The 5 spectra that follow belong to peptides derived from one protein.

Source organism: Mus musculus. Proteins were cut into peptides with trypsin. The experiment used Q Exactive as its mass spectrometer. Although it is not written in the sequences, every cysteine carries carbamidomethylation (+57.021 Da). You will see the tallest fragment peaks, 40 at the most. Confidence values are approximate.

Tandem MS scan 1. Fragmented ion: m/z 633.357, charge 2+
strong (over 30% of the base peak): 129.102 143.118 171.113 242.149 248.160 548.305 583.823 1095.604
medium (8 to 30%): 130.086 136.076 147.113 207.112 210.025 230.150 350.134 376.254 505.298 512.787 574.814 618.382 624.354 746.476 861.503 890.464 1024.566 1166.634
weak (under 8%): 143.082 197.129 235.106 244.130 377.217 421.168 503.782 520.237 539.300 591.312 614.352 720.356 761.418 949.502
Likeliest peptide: VAAYDKLEKTK (confidence 99%)
Assignments: b2 171.11; a2 143.12; y10(2+) 583.82; y1-H2O 129.10; b3 242.15; y9(2+) 548.31; y9 1095.60; y2 248.16; y7 861.50; y1 147.11; y8 1024.57; immonium Y 136.08; y6 746.48; y5 618.38; y8(2+) 512.79; y3 376.25; internal AY-CO 207.11; y2-H2O 230.15; y1-NH3 130.09; y4 505.30; y10 1166.63; b8 890.46; precursor-H2O(2+) 624.35; internal AYD 350.13; y10-H2O(2+) 574.81; b7 761.42; internal DK 244.13; y9-H2O(2+) 539.30; internal AA 143.08; internal AAYD 421.17; internal AY 235.11; y8-H2O(2+) 503.78; b5 520.24

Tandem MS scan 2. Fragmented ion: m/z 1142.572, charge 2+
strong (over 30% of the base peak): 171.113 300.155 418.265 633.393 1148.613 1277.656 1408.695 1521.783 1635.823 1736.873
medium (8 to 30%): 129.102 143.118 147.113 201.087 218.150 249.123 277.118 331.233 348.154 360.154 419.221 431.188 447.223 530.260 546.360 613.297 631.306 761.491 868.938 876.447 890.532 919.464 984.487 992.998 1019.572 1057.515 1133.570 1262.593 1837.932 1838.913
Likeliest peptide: VAEFTTNLMEEEEKSKSLAK (confidence 99%)
Assignments: b3 300.16; y12 1408.70; b2 171.11; y4 418.27; y11 1277.66; y6 633.39; y15 1736.87; y13 1521.78; y14 1635.82; y10 1148.61; y2 218.15; y17(2+) 993.00; y16 1837.93; y7 761.49; b8 876.45; y1-H2O 129.10; a2 143.12; precursor-H2O(2+) 1133.57; y9 1019.57; b4 447.22; y3 331.23; y16(2+) 919.46; internal FT 249.12; y8 890.53; y1 147.11; internal AE 201.09; y18(2+) 1057.52; y5 546.36; b5-H2O 530.26; b6-H2O 631.31; internal AEF 348.15; y17-NH3(2+) 984.49; y15(2+) 868.94; internal EF 277.12

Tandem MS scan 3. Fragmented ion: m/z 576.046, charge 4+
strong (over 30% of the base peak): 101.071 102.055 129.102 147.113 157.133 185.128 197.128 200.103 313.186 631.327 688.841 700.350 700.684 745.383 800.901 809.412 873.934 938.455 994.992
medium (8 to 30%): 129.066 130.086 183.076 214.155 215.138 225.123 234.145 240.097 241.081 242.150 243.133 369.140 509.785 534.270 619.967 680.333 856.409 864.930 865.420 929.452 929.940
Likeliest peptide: IAQLEEQLDNETKERQAASK (confidence 99%)
Assignments: y12(2+) 688.84; a2 157.13; y13(2+) 745.38; internal AQ 200.10; immonium Q 101.07; b3 313.19; b2 185.13; y16(2+) 938.46; y11(2+) 631.33; y15(2+) 873.93; y17(2+) 994.99; y14(2+) 809.41; y1-H2O 129.10; y14-NH3(2+) 800.90; immonium E 102.06; y1 147.11; internal LE-CO 215.14; internal QL-CO 214.16; y15-NH3(2+) 865.42; y2 234.15; internal LE 243.13; y12-NH3(2+) 680.33; y16-NH3(2+) 929.94; y9(2+) 509.79; y16-H2O(2+) 929.45; internal LE-H2O 225.12; y15-H2O(2+) 864.93; y1-NH3 130.09; internal QL 242.15

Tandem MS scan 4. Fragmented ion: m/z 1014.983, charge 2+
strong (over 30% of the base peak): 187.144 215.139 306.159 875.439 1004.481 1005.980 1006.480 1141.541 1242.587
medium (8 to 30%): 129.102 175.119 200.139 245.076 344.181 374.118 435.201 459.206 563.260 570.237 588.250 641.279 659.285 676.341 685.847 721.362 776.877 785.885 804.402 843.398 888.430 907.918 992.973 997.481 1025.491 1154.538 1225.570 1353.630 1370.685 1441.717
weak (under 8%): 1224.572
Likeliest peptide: TLEDEAKTHEAQIQEMR (confidence 99%)
Assignments: y10 1242.59; y9 1141.54; precursor-NH3(2+) 1006.48; y7 875.44; y8 1004.48; a2 187.14; y2 306.16; b2 215.14; precursor-H2O(2+) 1005.98; y13(2+) 785.89; y11 1370.69; y1 175.12; b8 888.43; y15(2+) 907.92; y12(2+) 721.36; y4 563.26; y14(2+) 843.40; y11(2+) 685.85; b4 459.21; y6 804.40; y5 676.34; b10 1154.54; y12 1441.72; b5 588.25; b11 1225.57; b6 659.29; b6-H2O 641.28; b5-H2O 570.24; internal EDE 374.12; b9 1025.49; y13-H2O(2+) 776.88; y3 435.20; internal AK 200.14; b3 344.18; b12 1353.63; internal ED 245.08; y10-H2O 1224.57

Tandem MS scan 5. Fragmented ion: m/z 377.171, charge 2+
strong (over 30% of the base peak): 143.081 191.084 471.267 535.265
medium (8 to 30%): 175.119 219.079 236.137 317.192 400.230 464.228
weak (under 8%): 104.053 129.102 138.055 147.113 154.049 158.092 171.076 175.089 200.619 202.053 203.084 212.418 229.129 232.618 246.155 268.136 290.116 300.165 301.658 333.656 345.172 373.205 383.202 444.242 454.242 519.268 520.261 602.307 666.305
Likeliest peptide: SMAM(ox)AAR (confidence 99%)
Assignments: internal AA 143.08; y5-CH4SO 471.27; a2 191.08; y5 535.27; b2 219.08; y3 317.19; y4-CH4SO 400.23; y4 464.23; y1 175.12; y5-CH4SO(2+) 236.14; immonium M 104.05; b3 290.12; y5(2+) 268.14; y2 246.16; y2-NH3 229.13; y6(2+) 333.66; y6-CH4SO 602.31; y4(2+) 232.62; internal MA-CO 175.09; y3-NH3 300.17; y1-NH3 158.09; y6-CH4SO(2+) 301.66; y4-CH4SO(2+) 200.62; precursor-CH4SO(2+) 345.17; internal MA 203.08; y6 666.31

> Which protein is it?
Myosin-9 (Myh9, Q8VDD5).